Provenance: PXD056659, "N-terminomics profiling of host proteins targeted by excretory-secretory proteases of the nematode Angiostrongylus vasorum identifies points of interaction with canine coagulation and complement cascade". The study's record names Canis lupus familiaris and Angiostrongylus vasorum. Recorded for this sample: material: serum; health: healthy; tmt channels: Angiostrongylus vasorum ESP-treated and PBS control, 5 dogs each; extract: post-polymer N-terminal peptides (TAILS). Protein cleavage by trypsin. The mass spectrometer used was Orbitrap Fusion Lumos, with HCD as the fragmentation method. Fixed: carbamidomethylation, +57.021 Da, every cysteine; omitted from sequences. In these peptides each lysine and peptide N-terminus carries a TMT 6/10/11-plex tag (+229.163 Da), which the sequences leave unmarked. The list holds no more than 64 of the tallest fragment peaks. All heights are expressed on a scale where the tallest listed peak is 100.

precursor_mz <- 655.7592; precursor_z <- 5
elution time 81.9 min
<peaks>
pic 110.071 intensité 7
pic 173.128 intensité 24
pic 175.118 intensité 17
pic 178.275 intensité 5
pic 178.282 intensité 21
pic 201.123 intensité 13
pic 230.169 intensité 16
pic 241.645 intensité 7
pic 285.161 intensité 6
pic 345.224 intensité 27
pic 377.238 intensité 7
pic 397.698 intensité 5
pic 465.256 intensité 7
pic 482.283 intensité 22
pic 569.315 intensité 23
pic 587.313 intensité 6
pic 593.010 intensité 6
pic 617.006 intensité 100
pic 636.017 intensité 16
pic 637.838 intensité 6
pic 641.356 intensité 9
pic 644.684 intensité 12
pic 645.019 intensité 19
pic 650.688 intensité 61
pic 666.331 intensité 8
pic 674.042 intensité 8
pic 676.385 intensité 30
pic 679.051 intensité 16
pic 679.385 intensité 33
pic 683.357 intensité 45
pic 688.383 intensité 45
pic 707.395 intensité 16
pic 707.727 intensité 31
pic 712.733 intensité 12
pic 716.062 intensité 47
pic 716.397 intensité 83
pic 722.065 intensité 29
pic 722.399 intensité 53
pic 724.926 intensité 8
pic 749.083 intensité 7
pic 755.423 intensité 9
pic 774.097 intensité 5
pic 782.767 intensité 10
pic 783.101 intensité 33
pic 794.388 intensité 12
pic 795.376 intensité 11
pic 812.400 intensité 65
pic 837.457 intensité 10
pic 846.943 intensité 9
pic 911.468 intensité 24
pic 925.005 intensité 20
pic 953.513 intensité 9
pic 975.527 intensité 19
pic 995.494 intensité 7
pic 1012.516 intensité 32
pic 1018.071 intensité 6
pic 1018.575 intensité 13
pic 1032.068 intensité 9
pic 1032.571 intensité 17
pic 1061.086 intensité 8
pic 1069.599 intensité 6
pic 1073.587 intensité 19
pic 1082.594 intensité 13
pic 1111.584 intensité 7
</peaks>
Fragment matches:
ion	m/z
immonium H	110.071
internal TV-CO	173.128
y(1)	175.118
internal TV	201.123
tag ion	230.169
y(4)²⁺	241.645
y(5)²⁺	285.161
y(3)	345.224
b(1)	377.238
y(7)-H2O²⁺	397.698
y(4)-NH3	465.256
y(4)	482.283
y(5)	569.315
b(12)³⁺	617.006
b(13)³⁺	650.688
y(6)-NH3	666.331
b(4)	676.385
y(6)	683.357
b(14)³⁺	688.383
b(15)³⁺	722.065
b(15)³⁺ isotope	722.399
b(8)²⁺	724.926
y(7)-H2O	794.388
y(7)-NH3	795.376
y(7)	812.400
y(8)	911.468
b(12)²⁺	925.005
b(13)²⁺	975.527
y(9)-NH3	995.494
y(9)	1012.516
b(14)²⁺	1032.068
b(14)²⁺ isotope	1032.571
b(15)-H2O²⁺	1073.587
b(15)²⁺	1082.594
y(10)	1111.584
Leading candidate: FALDQKMRPSTDTLTVTVENSHGLR - 0.99
PTMs: only the fixed ones; Chemical formula: C136[13C]8H238N38[15N]2O44S; Precursor error: +1.5 ppm; Backbone bonds with an ion: 15 of 24; Termini: one end was not made by the enzyme; Residues whose order the peaks leave open: A2-D4, Q5-R8, P9-D12, G23-L24